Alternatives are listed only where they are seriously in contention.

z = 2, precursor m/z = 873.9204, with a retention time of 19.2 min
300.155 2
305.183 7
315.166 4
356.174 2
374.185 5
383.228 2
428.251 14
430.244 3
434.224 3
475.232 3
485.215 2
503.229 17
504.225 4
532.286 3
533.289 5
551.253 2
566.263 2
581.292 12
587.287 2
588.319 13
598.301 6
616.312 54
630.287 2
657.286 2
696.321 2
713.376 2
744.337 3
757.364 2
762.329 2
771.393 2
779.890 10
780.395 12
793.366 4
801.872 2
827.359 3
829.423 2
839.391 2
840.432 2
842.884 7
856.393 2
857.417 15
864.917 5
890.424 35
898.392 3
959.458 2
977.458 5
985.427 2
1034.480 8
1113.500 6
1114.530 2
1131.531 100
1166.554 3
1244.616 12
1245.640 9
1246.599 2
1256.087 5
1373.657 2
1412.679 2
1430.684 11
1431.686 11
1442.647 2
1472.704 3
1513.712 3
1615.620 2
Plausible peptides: {"GMKGELPGSPPDFEASK": "firm, 99%"}
Modified residues: none | Chemical formula: C76H119N19O26S | Calculated mass: 1745.8294 Da | Error: -1.8 ppm
Annotation: {"internal GEL": 300.155, "y3": 305.183, "internal KGE": 315.166, "b4-H2O": 356.174, "b4": 374.185, "internal KGEL": 428.251, "y4": 434.224, "a5": 475.232, "b5-H2O": 485.215, "b5": 503.229, "y11^2": 566.263, "y5": 581.292, "a6": 588.319, "b6-H2O": 598.301, "b6": 616.312, "internal PPDFEA": 657.286, "y6": 696.321, "y15^2": 779.890, "y15^2 13C": 780.395, "y7": 793.366, "a9": 829.423, "b9": 857.417, "parent-H2O^2": 864.917, "y8": 890.424, "y9-H2O": 959.458, "y9": 977.458, "y10": 1034.480, "y11": 1131.531, "b12": 1166.554, "y12": 1244.616, "y13": 1373.657, "y14-H2O": 1412.679, "y14": 1430.684, "y14 13C": 1431.686, "b14": 1442.647, "b15": 1513.712}

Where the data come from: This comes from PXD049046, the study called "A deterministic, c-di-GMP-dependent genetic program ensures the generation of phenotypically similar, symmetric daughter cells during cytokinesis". Sampled organism(s): Myxococcus xanthus. Recorded for this sample: material: cells; treatment: biotin 100 µM and cephalexin 35 µg/ml; time: 4 h; medium: 1% CTT liquid medium; extract: streptavidin enrichment of biotinylated proteins, on-bead tryptic digest. The digesting enzyme was trypsin. MS/MS on Orbitrap Exploris 480, fragmentation by HCD.